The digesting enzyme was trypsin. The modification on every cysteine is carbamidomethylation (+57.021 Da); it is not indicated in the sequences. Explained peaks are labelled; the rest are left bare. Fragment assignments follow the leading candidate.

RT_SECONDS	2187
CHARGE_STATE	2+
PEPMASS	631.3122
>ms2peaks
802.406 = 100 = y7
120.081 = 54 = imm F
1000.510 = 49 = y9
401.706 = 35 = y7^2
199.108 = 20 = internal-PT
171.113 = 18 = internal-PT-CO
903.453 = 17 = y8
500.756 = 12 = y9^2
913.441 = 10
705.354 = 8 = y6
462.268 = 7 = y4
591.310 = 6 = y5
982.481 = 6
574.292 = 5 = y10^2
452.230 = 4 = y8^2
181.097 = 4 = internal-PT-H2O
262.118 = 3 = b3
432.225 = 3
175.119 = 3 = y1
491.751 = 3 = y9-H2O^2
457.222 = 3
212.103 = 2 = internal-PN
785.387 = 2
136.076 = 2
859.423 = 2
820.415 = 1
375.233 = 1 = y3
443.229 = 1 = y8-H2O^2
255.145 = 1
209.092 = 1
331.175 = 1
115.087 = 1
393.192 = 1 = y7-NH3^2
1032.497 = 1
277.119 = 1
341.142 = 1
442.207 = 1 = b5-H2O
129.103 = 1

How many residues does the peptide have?
Residues: 12.

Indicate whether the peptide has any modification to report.
Modifications to report: none.

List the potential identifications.
GGFPTPNESSLR
Certainty: 99%

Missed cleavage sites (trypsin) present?
Zero missed sites.

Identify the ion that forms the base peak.
The ion observed at m/z 802.406 is y7. It represents the last 7 residues (PNESSLR), charge 1+.

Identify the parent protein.
BZIP domain-containing protein (SMACR_04034, A0A8S8ZSF9), residues 159 to 170.